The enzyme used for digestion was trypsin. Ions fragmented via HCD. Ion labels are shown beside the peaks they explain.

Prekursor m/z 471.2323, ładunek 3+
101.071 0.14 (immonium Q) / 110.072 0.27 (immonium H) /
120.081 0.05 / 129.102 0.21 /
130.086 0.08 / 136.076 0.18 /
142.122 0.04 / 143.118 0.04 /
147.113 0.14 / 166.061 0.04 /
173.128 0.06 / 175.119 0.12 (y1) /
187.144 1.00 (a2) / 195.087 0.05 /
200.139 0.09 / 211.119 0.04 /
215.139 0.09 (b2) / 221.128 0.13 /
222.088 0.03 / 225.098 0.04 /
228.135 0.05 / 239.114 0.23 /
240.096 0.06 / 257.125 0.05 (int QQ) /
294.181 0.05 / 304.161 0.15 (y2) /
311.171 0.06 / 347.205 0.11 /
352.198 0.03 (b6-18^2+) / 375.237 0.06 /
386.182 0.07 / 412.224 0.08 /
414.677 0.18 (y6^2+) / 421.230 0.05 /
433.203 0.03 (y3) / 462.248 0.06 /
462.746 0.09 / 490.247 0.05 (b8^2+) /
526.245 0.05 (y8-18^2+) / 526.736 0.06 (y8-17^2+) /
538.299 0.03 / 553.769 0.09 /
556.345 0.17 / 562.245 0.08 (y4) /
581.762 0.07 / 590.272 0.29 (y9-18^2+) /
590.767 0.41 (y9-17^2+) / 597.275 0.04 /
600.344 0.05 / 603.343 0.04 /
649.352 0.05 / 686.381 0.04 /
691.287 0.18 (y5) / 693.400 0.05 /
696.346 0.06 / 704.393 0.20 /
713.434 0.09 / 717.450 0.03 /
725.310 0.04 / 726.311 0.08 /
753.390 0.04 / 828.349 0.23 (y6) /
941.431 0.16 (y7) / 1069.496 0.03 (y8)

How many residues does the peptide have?
11 residues long.

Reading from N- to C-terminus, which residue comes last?
R = arginine.

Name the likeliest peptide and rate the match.
TIQQIHEEEER (firm)

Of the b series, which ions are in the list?
b2 and b8.

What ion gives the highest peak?
It is a2 at m/z 187.144: the first 2 residues (TI), charge 1+, minus CO.